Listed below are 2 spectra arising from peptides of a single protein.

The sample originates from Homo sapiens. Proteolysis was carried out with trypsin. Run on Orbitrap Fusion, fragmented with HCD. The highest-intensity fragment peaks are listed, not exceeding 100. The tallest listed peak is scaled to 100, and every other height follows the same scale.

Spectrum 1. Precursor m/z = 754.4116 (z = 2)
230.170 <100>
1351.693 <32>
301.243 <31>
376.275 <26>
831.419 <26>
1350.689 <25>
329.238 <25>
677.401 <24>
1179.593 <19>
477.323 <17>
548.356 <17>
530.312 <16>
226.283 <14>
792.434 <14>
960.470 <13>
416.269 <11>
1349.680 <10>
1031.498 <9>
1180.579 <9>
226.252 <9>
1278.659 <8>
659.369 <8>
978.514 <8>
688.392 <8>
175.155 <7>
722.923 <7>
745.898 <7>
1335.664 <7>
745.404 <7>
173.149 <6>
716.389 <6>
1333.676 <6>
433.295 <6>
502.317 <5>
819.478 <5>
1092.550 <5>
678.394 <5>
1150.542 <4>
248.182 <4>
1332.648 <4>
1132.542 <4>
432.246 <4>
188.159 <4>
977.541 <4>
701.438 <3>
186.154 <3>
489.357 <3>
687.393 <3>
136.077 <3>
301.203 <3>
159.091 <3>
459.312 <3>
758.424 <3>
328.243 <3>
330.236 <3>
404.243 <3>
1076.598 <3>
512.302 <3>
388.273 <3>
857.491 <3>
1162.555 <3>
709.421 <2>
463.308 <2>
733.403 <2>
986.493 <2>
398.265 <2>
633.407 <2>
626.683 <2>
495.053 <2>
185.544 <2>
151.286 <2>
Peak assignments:
mz,ion
159.091,W immonium
230.170,cleaved tag
301.243,a1
329.238,b1
376.275,y1
388.273,a2
398.265,b2-H2O
416.269,b2
459.312,y2-H2O
477.323,y2
502.317,a3
512.302,b3-H2O
530.312,b3
548.356,y3
677.401,y4
688.392,a4
716.389,b4
745.404,precursor-H2O²⁺
745.898,precursor-NH3²⁺
792.434,y5
831.419,b5
960.470,b6
978.514,y6
1031.498,b7
1092.550,y7
1132.542,b8
1162.555,y8-NH3
1179.593,y8
Top candidate: (+229.16)-VSNWDEATK(+229.16)
ID confidence: 0.99
Lower-ranked matches: none

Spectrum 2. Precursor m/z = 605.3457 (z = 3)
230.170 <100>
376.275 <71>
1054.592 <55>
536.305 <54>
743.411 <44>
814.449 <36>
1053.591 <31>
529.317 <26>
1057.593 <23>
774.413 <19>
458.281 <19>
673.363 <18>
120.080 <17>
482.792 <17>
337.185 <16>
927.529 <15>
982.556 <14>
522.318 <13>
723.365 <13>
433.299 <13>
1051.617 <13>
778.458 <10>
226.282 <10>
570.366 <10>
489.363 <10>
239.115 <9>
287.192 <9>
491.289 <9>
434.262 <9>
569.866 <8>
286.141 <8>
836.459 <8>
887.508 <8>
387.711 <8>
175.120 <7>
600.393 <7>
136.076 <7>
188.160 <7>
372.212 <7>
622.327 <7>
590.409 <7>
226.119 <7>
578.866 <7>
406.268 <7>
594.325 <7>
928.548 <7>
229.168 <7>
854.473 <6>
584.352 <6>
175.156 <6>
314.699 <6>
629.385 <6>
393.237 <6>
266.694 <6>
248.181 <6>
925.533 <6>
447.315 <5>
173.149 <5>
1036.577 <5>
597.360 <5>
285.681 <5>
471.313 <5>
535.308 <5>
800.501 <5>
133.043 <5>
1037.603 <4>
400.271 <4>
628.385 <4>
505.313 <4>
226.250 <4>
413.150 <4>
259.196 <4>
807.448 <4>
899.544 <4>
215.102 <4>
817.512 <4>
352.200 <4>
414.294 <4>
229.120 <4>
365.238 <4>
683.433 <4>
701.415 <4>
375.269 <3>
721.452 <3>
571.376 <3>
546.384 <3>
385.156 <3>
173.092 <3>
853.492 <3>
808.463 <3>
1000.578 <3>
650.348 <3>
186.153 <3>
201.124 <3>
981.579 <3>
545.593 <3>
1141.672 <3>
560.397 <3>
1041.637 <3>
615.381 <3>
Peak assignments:
mz,ion
133.043,C(cam) immonium
215.102,internal VD
230.170,cleaved tag
239.115,internal TH
286.141,internal AVD
314.699,b3²⁺
337.185,y3²⁺
352.200,internal LTH
372.212,b4²⁺
376.275,y1
387.711,y4²⁺
458.281,b1
529.317,b2
536.305,y2
600.393,a3
628.385,b3
673.363,y3
743.411,b4
774.413,y4
814.449,b5
927.529,b6
982.556,y6-H2O
1000.578,y6
1054.592,y7-NH3
1141.672,b8
Top candidate: (+229.16)-K(+100.02)AVDALLTHC(+57.02)K(+229.16)
ID confidence: 0.90
Lower-ranked matches: none

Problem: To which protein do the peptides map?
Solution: Ribosomal L1 domain-containing protein 1 (RSL1D1, O76021).

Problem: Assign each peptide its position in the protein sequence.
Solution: KAVDALLTHCK (38-48), VSNWDEATK (268-276).

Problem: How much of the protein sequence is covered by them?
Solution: Together they cover 20 out of 490 residues (4%).